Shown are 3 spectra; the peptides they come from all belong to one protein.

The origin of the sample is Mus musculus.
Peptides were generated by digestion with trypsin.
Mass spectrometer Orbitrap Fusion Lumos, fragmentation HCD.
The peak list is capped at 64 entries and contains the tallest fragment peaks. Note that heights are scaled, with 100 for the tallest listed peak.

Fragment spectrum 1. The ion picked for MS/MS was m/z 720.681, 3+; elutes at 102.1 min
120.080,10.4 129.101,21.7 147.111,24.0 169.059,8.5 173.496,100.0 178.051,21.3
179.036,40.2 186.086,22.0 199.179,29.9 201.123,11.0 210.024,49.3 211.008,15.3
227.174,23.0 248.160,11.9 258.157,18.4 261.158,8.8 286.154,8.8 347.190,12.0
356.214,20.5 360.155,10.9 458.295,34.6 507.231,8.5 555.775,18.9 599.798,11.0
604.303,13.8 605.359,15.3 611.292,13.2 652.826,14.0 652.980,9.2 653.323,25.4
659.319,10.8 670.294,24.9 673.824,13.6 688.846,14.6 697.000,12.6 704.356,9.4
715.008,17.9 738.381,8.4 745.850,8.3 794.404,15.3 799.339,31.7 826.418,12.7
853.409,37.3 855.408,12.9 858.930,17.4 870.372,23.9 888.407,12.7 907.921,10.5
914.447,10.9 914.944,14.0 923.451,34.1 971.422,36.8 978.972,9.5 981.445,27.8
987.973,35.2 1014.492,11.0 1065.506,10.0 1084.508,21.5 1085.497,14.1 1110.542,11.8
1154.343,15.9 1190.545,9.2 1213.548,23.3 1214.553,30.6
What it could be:
1. ANEEELKRLDEELEDAEK, probability 0.99
Labelled peaks:
120.080,10.4[?] 129.101,21.7[y1-H2O] 147.111,24.0[y1] 169.059,8.5[b2-NH3] 173.496,100.0[?] 178.051,21.3[?]
179.036,40.2[?] 186.086,22.0[b2] 199.179,29.9[?] 201.123,11.0[?] 210.024,49.3[?] 211.008,15.3[?]
227.174,23.0[?] 248.160,11.9[?] 258.157,18.4[?] 261.158,8.8[?] 286.154,8.8[?] 347.190,12.0[y3]
356.214,20.5[?] 360.155,10.9[?] 458.295,34.6[?] 507.231,8.5[?] 555.775,18.9[?] 599.798,11.0[b10(2+)]
604.303,13.8[?] 605.359,15.3[?] 611.292,13.2[?] 652.826,14.0[?] 652.980,9.2[?] 653.323,25.4[?]
659.319,10.8[?] 670.294,24.9[?] 673.824,13.6[y11(2+)] 688.846,14.6[?] 697.000,12.6[y17(3+)] 704.356,9.4[y6]
715.008,17.9[precursor-NH3(3+)] 738.381,8.4[?] 745.850,8.3[?] 794.404,15.3[y13(2+)] 799.339,31.7[?] 826.418,12.7[?]
853.409,37.3[?] 855.408,12.9[?] 858.930,17.4[y14(2+)] 870.372,23.9[?] 888.407,12.7[?] 907.921,10.5[?]
914.447,10.9[y15-H2O(2+)] 914.944,14.0[y15-NH3(2+)] 923.451,34.1[y15(2+)] 971.422,36.8[?] 978.972,9.5[y16-H2O(2+)] 981.445,27.8[?]
987.973,35.2[y16(2+)] 1014.492,11.0[?] 1065.506,10.0[?] 1084.508,21.5[?] 1085.497,14.1[?] 1110.542,11.8[?]
1154.343,15.9[?] 1190.545,9.2[y10] 1213.548,23.3[?] 1214.553,30.6[?]

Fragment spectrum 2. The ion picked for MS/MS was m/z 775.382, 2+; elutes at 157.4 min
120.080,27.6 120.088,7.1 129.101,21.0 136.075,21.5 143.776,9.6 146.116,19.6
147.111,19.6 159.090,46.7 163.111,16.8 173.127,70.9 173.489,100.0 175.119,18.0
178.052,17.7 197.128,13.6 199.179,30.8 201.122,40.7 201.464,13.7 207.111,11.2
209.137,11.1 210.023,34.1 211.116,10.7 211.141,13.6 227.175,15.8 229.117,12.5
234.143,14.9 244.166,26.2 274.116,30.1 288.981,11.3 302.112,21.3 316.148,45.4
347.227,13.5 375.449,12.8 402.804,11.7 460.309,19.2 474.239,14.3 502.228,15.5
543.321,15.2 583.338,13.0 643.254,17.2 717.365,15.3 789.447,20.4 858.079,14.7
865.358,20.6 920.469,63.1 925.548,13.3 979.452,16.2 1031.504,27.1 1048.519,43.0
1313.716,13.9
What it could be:
1. SLDWQMDVDLLSK, probability 0.99
Labelled peaks:
120.080,27.6[?] 120.088,7.1[?] 129.101,21.0[y1-H2O] 136.075,21.5[?] 143.776,9.6[?] 146.116,19.6[?]
147.111,19.6[y1] 159.090,46.7[W immonium] 163.111,16.8[?] 173.127,70.9[a2] 173.489,100.0[?] 175.119,18.0[?]
178.052,17.7[?] 197.128,13.6[?] 199.179,30.8[?] 201.122,40.7[b2] 201.464,13.7[?] 207.111,11.2[?]
209.137,11.1[?] 210.023,34.1[?] 211.116,10.7[?] 211.141,13.6[?] 227.175,15.8[?] 229.117,12.5[?]
234.143,14.9[y2] 244.166,26.2[?] 274.116,30.1[?] 288.981,11.3[?] 302.112,21.3[?] 316.148,45.4[b3]
347.227,13.5[y3] 375.449,12.8[?] 402.804,11.7[?] 460.309,19.2[y4] 474.239,14.3[?] 502.228,15.5[b4]
543.321,15.2[?] 583.338,13.0[?] 643.254,17.2[?] 717.365,15.3[?] 789.447,20.4[?] 858.079,14.7[?]
865.358,20.6[?] 920.469,63.1[y8] 925.548,13.3[?] 979.452,16.2[?] 1031.504,27.1[y9-NH3] 1048.519,43.0[y9]
1313.716,13.9[?]

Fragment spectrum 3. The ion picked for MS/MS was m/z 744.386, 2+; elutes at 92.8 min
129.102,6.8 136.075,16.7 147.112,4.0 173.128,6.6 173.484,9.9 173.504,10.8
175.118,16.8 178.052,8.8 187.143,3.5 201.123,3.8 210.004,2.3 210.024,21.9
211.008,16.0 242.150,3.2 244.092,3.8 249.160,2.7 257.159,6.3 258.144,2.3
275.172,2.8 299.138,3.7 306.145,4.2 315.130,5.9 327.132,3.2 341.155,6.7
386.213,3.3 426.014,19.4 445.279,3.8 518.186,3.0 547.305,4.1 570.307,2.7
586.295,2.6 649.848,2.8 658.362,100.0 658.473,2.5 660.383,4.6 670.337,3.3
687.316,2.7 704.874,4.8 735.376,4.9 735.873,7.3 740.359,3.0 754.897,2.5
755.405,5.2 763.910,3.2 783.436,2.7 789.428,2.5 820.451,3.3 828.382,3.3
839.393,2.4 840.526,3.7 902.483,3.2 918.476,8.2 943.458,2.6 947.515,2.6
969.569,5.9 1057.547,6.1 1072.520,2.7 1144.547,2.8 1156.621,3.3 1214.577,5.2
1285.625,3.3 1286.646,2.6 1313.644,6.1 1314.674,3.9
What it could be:
1. GDAAVREELMAAVR, probability 0.99
Labelled peaks:
129.102,6.8[?] 136.075,16.7[?] 147.112,4.0[?] 173.128,6.6[?] 173.484,9.9[?] 173.504,10.8[?]
175.118,16.8[y1] 178.052,8.8[?] 187.143,3.5[?] 201.123,3.8[?] 210.004,2.3[?] 210.024,21.9[?]
211.008,16.0[?] 242.150,3.2[internal AAV] 244.092,3.8[b3] 249.160,2.7[?] 257.159,6.3[y2-NH3] 258.144,2.3[?]
275.172,2.8[?] 299.138,3.7[?] 306.145,4.2[?] 315.130,5.9[b4] 327.132,3.2[?] 341.155,6.7[?]
386.213,3.3[y7-H2O(2+)] 426.014,19.4[?] 445.279,3.8[?] 518.186,3.0[?] 547.305,4.1[y5] 570.307,2.7[b6]
586.295,2.6[?] 649.848,2.8[y12-NH3(2+)] 658.362,100.0[y12(2+)] 658.473,2.5[?] 660.383,4.6[y6] 670.337,3.3[?]
687.316,2.7[?] 704.874,4.8[?] 735.376,4.9[precursor-H2O(2+)] 735.873,7.3[precursor-NH3(2+)] 740.359,3.0[?] 754.897,2.5[?]
755.405,5.2[?] 763.910,3.2[?] 783.436,2.7[?] 789.428,2.5[y7] 820.451,3.3[?] 828.382,3.3[b8]
839.393,2.4[?] 840.526,3.7[?] 902.483,3.2[?] 918.476,8.2[y8] 943.458,2.6[?] 947.515,2.6[?]
969.569,5.9[?] 1057.547,6.1[y9-NH3] 1072.520,2.7[b10] 1144.547,2.8[?] 1156.621,3.3[y10-NH3] 1214.577,5.2[b12]
1285.625,3.3[?] 1286.646,2.6[?] 1313.644,6.1[b13] 1314.674,3.9[?]

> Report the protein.
26S proteasome non-ATPase regulatory subunit 6 (Psmd6, Q99JI4).

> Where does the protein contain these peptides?
GDAAVREELMAAVR (33-46), SLDWQMDVDLLSK (60-72), ANEEELKRLDEELEDAEK (76-93).

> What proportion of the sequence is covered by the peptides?
Coverage: 45 of 389 residues, 12%.